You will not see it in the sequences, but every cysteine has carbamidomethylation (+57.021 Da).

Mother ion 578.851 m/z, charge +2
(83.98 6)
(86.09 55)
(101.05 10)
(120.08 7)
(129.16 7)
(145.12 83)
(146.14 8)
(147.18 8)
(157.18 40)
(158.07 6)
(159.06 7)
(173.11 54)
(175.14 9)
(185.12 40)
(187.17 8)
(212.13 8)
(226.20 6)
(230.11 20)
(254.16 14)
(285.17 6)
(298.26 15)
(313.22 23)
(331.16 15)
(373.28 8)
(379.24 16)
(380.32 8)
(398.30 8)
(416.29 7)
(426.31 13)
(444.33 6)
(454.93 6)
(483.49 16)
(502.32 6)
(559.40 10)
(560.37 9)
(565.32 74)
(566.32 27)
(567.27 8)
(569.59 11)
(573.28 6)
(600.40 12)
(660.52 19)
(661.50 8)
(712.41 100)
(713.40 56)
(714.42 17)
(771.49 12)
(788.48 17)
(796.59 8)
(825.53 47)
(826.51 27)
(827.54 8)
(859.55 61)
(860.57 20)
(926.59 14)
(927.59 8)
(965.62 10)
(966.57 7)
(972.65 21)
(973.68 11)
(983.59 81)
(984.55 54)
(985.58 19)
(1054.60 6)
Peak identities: {"y8": 859.55, "imm L/I": 86.09, "b2": 185.12, "a2": 157.18, "y9": 972.65, "y8 iso1": 860.57, "y6": 660.52, "y7": 788.48, "b3": 298.26, "y7-17": 771.49, "y9 iso1": 973.68, "y5": 559.40, "y1": 147.18, "y3": 373.28, "y6 iso1": 661.50, "y1-18": 129.16, "y4": 502.32}
ID: ALIAQTGELLK
Conf.: very high, 99%
Calculated mass: 1155.6863 Da; Intensity explained: 27%; Backbone bonds with an ion: 8 of 10; Source protein: B-box zinc finger domain-containing protein (TGME49_299190, A0A125YX97); Location: 519-529; Organism: Toxoplasma gondii; Observed mass: 1155.687 Da; Order not shown by the fragments: A1-L2

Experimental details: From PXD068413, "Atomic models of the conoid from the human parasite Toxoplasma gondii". In terms of species, the sample is from Toxoplasma gondii. The peptides come from proteins digested with trypsin. Acquisition instrument: Orbitrap Eclipse. MS2 resolution: low (0.5 m/z tolerance).